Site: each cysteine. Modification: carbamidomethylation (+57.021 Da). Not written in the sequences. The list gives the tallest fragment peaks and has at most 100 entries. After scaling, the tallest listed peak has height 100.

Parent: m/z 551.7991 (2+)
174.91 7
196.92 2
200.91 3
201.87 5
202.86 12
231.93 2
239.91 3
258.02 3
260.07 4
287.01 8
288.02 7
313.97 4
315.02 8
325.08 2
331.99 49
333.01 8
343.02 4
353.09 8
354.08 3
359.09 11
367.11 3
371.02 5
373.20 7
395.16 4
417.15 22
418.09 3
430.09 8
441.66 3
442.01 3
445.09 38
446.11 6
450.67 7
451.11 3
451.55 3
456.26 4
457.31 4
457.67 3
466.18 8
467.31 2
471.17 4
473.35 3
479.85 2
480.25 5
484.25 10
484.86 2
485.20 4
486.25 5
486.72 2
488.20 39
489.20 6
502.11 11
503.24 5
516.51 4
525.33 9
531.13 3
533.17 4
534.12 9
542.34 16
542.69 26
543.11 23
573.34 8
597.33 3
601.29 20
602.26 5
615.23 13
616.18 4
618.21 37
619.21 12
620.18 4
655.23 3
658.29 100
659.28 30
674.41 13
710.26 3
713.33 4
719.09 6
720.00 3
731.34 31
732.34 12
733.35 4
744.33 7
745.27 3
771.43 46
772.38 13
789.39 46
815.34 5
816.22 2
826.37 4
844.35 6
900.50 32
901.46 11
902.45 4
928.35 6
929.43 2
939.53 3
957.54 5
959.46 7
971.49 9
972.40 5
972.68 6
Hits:
  MAEIGIEALR 0.99
Mods: none | Chemical formula: C47H83N13O15S | Monoisotopic mass: 1101.5852 Da | Mass error: -1.4 ppm | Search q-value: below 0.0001 | Measured neutral mass: 1101.584 Da | Stretches of unproven order: none
Peak labels: 202.86 b2, 313.97 b3-H2O, 315.02 b3-NH3, 331.99 b3, 359.09 y3, 417.15 a4, 445.09 b4, 446.11 b4 M+1, 471.17 y4-NH3, 488.20 y4, 489.20 y4 M+1, 502.11 b5, 503.24 b5 M+1, 542.69 prec-H2O++, 601.29 y5, 602.26 y5 M+1, 615.23 b6, 616.18 b6 M+1, 658.29 y6, 659.28 y6 M+1, 744.33 b7, 745.27 b7 M+1, 771.43 y7, 772.38 y7 M+1, 815.34 b8, 816.22 b8 M+1, 900.50 y8, 901.46 y8 M+1, 928.35 b9, 929.43 b9 M+1, 971.49 y9, 972.40 y9 M+1

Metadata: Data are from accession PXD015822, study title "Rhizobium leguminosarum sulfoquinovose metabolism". The biological source of the sample is Rhizobium cf. leguminosarum. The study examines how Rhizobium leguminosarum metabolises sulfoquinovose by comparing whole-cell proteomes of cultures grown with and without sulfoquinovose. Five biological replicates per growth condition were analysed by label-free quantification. Conditions of this sample: material: whole cell lysate; treatment: sulfoquinovose. Protease: trypsin. Mass spectrometer LTQ Orbitrap Elite, fragmentation CID. The fragment scans are low resolution (about ±0.5 m/z).